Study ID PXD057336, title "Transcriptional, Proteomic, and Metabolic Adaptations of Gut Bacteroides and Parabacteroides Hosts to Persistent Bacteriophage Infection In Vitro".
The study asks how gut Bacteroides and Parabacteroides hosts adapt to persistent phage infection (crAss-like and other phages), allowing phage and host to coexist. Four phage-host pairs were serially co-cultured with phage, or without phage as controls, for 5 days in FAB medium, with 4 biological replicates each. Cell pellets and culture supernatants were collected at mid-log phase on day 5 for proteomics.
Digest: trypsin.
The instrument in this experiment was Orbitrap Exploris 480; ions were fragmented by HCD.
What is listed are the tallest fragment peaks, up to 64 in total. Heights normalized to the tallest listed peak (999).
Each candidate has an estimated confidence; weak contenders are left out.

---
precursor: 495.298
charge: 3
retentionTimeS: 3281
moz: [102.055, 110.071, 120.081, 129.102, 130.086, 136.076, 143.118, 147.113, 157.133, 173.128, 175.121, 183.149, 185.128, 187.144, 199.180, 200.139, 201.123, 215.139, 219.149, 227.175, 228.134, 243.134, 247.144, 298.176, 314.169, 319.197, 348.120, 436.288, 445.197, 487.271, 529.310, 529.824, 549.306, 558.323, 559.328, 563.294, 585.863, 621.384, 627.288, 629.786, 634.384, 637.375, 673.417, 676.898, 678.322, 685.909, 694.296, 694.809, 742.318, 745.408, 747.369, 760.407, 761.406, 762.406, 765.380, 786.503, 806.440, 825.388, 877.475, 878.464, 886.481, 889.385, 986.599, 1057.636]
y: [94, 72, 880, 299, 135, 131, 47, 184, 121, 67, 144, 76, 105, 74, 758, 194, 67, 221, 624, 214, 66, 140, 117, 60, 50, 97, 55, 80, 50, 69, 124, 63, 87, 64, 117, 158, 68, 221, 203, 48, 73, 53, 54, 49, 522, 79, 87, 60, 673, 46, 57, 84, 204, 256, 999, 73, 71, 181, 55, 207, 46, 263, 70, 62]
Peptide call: LEALAN[+0.9840]DKVILKR
Chance of being right: 85%
Mods: deamidation on N6 | Calculated monoisotopic mass: 1482.8770 Da | Matched intensity: 14% | Bonds covered: 7 of 12 | Order not shown by the fragments: D7-K12
Peak identities: y1 at 175.121, y7++ at 436.288, y8 at 986.599, y9 at 1057.636, y10++ at 585.863, y11++ at 621.384, y12++ at 685.909, b2 at 243.134, b3 at 314.169, y3-NH3++ at 200.139, y12-H2O++ at 676.898, a2 at 215.139, imm(E) at 102.055